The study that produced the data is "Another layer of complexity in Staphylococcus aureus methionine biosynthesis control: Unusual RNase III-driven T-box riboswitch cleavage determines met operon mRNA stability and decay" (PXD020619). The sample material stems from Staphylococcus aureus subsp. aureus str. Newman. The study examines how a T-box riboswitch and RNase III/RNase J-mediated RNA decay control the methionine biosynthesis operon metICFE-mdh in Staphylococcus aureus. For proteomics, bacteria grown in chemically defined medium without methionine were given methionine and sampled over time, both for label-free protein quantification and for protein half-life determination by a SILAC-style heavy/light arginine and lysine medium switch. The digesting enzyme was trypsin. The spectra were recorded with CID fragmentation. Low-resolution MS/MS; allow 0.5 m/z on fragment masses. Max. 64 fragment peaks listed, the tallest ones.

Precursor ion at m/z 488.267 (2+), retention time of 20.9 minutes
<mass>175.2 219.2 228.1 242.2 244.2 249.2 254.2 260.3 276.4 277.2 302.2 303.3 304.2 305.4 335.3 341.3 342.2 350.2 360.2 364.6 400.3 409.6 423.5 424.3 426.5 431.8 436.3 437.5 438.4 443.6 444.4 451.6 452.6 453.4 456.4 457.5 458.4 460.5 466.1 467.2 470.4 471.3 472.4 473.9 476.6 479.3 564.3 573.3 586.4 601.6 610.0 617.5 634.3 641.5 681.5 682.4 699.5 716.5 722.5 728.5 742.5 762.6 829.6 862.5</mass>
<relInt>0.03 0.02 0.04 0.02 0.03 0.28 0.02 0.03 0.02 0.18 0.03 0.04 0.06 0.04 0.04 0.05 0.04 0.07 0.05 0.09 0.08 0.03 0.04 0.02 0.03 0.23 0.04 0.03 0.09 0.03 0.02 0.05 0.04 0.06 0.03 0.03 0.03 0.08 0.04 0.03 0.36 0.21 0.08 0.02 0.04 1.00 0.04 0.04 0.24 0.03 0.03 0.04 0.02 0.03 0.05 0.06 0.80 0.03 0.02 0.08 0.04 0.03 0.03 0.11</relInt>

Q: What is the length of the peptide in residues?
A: Residues: 8.

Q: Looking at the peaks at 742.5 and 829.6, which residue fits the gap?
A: The interval measures 87.1 and matches serine (S), residue mass 87.0.

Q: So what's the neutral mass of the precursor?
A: That works out to 974.519 Da: (m/z − 1.00728) × 2.

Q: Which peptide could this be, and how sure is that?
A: LYINHTSK (99%)

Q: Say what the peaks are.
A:
- 479.3: prec-18^2
- 699.5: y6
- 249.2: a2
- 586.4: y5
- 431.8: y7^2
- 277.2: b2
- 862.5: y7
- 682.4: y6-17
- 681.5: y6-18
- 742.5: b6
- 335.3: y3
- 641.5: b5
- 829.6: b7

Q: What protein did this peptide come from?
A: Uncharacterized protein (NWMN_0685, A0A0H3K7J3), residues 153 to 160.

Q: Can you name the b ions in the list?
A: b2, b5, b6 and b7.

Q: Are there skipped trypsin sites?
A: No missed sites.

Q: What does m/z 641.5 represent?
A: m/z 641.5 represents b5, namely the first 5 residues (LYINH), charge 1+.